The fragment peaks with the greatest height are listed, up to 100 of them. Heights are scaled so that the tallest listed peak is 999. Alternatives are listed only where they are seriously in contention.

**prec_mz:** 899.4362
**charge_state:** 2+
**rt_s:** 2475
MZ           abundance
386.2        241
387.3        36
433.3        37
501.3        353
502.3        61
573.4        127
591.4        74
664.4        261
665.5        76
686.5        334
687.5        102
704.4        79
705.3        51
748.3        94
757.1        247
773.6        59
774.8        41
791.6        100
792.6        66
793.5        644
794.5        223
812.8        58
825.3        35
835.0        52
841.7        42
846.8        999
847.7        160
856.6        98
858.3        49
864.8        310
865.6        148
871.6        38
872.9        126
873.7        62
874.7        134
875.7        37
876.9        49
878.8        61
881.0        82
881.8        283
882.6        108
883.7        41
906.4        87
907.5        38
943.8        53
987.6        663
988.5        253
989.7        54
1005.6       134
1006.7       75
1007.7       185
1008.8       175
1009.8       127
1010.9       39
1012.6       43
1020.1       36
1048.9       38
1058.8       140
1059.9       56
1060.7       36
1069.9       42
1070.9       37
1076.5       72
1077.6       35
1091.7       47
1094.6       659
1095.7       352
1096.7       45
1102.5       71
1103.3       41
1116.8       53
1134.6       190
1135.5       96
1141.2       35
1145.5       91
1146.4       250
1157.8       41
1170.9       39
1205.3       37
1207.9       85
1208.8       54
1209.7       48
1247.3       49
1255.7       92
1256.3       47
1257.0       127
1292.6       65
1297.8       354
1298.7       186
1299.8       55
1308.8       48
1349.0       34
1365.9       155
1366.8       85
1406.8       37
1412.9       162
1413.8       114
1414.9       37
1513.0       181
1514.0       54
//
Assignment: [Carbamidomethyl]-DIFGTISTIEYDPNR
Confidence in the match: medium
Other possibilities: D[Carbamidomethyl]IFGTISTIEYDPNR, very low
Peak assignments, assuming the first:
m/z 987.6: b9-18
m/z 1094.6: y9
m/z 793.5: y6
m/z 1297.8: b11
m/z 501.3: y4
m/z 1095.7: y9 isotope
m/z 686.5: b6-18
m/z 664.4: y5
m/z 988.5: b9-18 isotope
m/z 757.1: y13^2+
m/z 386.2: y3
m/z 794.5: y6 isotope
m/z 1134.6: b10
m/z 1298.7: b11 isotope
m/z 1007.7: y8
m/z 1513.0: y13
m/z 1412.9: b12
m/z 1365.9: y12
m/z 874.7: b8-18
m/z 1005.6: b9
m/z 573.4: b5-18
m/z 1413.8: b12 isotope
m/z 687.5: b6-18 isotope
m/z 791.6: b7
m/z 1135.5: b10 isotope
m/z 906.4: y7
m/z 1207.9: y10
m/z 1366.8: y12 isotope
m/z 704.4: b6
m/z 665.5: y5 isotope
m/z 1006.7: b9 isotope
m/z 591.4: b5
m/z 1076.5: y9-18
m/z 792.6: b7 isotope
m/z 502.3: y4 isotope
m/z 773.6: b7-18
m/z 1514.0: y13 isotope
m/z 1208.8: y10 isotope
m/z 1116.8: b10-18
m/z 1308.8: y11
m/z 907.5: y7 isotope
m/z 875.7: b8-18 isotope
m/z 433.3: b3
m/z 387.3: y3 isotope

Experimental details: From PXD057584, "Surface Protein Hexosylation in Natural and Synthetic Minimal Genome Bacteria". Organisms in this study: Mycoplasmoides genitalium G37 and Mycoplasma mycoides subsp. capri str. GM12. Recorded for this sample: strain: JCVI-Syn3A; material: membrane-enriched cell fraction; genotype: synthetic minimal genome; medium: SP4 medium with 3 mg/mL maltose; time: stationary phase; extract: trypsin/Lys-C digest, C18 cleanup. Digestion of the proteins employed trypsin. MS/MS acquired on LTQ Orbitrap Velos Pro. Fragment tolerance: 0.5 m/z.